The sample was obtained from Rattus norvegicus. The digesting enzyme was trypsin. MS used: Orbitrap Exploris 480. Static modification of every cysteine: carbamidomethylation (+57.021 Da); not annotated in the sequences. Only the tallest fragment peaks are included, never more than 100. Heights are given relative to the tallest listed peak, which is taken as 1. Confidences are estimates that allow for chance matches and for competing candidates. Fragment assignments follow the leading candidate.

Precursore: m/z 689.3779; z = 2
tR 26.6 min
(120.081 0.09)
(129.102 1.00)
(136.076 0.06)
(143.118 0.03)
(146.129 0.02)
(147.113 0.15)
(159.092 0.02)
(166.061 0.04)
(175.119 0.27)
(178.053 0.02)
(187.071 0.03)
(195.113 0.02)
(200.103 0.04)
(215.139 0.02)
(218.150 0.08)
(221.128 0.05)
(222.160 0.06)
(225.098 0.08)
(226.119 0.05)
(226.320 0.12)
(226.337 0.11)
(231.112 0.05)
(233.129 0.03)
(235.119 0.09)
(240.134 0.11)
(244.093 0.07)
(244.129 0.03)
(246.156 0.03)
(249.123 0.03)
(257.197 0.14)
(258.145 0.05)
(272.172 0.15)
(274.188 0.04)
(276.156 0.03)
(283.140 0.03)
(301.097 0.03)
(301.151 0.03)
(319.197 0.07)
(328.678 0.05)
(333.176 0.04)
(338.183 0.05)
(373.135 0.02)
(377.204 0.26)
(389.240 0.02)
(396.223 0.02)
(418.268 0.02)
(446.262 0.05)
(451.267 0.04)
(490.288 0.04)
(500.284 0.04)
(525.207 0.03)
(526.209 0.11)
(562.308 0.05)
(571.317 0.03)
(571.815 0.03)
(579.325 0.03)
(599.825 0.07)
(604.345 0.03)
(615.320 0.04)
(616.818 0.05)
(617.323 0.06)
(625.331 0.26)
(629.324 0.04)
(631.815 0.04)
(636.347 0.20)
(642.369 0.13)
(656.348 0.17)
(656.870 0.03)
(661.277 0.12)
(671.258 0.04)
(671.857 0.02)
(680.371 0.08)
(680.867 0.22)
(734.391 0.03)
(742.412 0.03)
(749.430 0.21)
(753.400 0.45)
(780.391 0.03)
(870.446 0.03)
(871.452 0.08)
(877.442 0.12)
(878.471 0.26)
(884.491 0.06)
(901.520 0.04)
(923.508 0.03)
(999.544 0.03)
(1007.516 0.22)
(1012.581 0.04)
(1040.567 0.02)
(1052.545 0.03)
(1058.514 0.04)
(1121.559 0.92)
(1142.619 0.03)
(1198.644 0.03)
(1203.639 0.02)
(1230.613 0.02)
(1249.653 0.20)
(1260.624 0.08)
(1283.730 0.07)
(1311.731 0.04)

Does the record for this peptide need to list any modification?
No modification to report.

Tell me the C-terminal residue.
Residue: arginine (R).

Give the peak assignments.
175.119 → y1 +R
338.183 → y2 +Y
451.267 → y3 +L
579.325 → y4 +Q
636.347 → y5 +G
749.430 → y6 +L
878.471 → y7 +E
1007.516 → y8 +E
1121.559 → y9 +N
1249.653 → y10 +K
625.331 → y10^2
257.197 → b2 +KK
500.284 → b4 +NE
629.324 → b5 +E
742.412 → b6 +L
1040.567 → b9 +GQL
1203.639 → b10 +Y
616.818 → y10-NH3^2
1012.581 → a9
680.371 → p-H2O^2
680.867 → p-NH3^2
373.135 → internal NEE
136.076 → immonium Y
617.323 → y10-NH3^2 M+1

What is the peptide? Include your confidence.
{"KKNEELGQLYR": "99%"}
Likely interfering peptide: FTEKHEWVTAK [z=2] - y1 147.113, y2 218.150, b2 249.123, y3 319.197, y4 418.268, y5 604.345, y7 870.446